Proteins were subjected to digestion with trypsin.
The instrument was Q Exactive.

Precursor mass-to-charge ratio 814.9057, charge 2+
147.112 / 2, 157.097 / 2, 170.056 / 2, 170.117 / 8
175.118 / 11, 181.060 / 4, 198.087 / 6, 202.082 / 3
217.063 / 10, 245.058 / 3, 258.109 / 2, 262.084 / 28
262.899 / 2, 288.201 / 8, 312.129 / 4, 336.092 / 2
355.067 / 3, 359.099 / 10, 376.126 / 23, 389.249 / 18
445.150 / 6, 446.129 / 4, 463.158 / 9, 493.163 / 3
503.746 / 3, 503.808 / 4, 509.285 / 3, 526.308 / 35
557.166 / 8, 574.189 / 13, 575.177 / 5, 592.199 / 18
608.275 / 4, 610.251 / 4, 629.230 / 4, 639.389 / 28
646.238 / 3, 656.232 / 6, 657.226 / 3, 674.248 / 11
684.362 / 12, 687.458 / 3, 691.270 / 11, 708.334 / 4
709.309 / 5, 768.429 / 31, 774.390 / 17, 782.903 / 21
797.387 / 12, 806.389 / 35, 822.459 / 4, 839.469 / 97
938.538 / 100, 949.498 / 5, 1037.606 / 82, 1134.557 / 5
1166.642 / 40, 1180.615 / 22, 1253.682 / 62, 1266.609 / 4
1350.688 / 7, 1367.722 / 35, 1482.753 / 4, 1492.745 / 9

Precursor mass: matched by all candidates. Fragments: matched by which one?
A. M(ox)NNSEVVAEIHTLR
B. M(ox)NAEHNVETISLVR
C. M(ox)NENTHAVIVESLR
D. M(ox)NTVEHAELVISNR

Option A. Totals of matched b and y ions: 18 for A, 4 for B, 5 for C and 4 for D.

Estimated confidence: confident
Explained peaks:
m/z 175.118: y1
m/z 288.201: y2
m/z 389.249: y3
m/z 526.308: y4
m/z 639.389: y5
m/z 768.429: y6
m/z 839.469: y7
m/z 938.538: y8
m/z 1037.606: y9
m/z 1166.642: y10
m/z 1253.682: y11
m/z 1367.722: y12
m/z 684.362: y12++
m/z 262.084: b2
m/z 376.126: b3
m/z 463.158: b4
m/z 592.199: b5
m/z 691.270: b6
m/z 509.285: y4-NH3
m/z 1350.688: y12-NH3
m/z 198.087: b2-CH4SO
m/z 245.058: b2-NH3
m/z 312.129: b3-CH4SO
m/z 359.099: b3-NH3
m/z 445.150: b4-H2O
m/z 446.129: b4-NH3
m/z 574.189: b5-H2O
m/z 575.177: b5-NH3
m/z 674.248: b6-NH3
m/z 782.903: p-CH4SO++
m/z 806.389: p-NH3++
m/z 202.082: NS internal